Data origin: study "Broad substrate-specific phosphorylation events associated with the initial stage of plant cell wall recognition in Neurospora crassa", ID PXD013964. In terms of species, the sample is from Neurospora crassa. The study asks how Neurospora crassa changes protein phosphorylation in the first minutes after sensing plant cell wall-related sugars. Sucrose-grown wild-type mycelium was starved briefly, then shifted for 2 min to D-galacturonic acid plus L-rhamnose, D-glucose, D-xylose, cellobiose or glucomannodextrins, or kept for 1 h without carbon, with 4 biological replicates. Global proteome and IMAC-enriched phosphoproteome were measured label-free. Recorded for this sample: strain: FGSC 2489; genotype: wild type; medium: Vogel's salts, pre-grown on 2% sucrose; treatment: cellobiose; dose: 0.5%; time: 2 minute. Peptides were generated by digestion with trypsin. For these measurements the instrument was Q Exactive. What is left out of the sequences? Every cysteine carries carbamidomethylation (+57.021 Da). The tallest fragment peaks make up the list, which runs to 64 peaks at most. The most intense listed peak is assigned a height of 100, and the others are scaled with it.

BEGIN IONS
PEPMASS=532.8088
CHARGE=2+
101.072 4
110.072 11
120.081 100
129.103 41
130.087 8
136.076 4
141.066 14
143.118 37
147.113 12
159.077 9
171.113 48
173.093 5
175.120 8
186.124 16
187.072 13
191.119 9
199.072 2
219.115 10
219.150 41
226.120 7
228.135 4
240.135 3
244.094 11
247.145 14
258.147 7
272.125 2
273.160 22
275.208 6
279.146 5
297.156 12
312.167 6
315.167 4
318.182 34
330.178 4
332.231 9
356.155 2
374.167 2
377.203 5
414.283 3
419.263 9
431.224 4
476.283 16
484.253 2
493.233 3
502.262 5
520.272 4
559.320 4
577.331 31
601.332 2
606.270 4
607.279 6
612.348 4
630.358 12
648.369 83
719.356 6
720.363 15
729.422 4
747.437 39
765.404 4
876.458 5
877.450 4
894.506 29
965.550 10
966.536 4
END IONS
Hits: {"VAFVATGSGKK": "99%"}
Modified residues: none; Theoretical neutral mass: 1063.6026 Da; Precursor mass error: +0.4 ppm; Explained intensity: 76%; Bond coverage: 10 of 10; Source protein: 6-phosphogluconolactonase (ppm-1, Q7RYP0); Protein positions: 204-214; Neutral mass: 1063.603 Da; Order not fixed by the main ion series: none
Peaks accounted for: 147.113 is y1 | 275.208 is y2 | 332.231 is y3 | 419.263 is y4 | 476.283 is y5 | 577.331 is y6 | 648.369 is y7 | 747.437 is y8 | 894.506 is y9 | 965.550 is y10 | 171.113 is b2 | 318.182 is b3 | 129.103 is y1-H2O | 130.087 is y1-NH3 | 559.320 is y6-H2O | 630.358 is y7-H2O | 729.422 is y8-H2O | 143.118 is a2 | 141.066 is internal TG-H2O | 159.077 is internal TG | 173.093 is internal AT | 186.124 is internal GK | 191.119 is internal AF-CO | 219.115 is internal AF | 219.150 is internal FV-CO | 247.145 is internal FV | 330.178 is internal GSGK | 120.081 is F immonium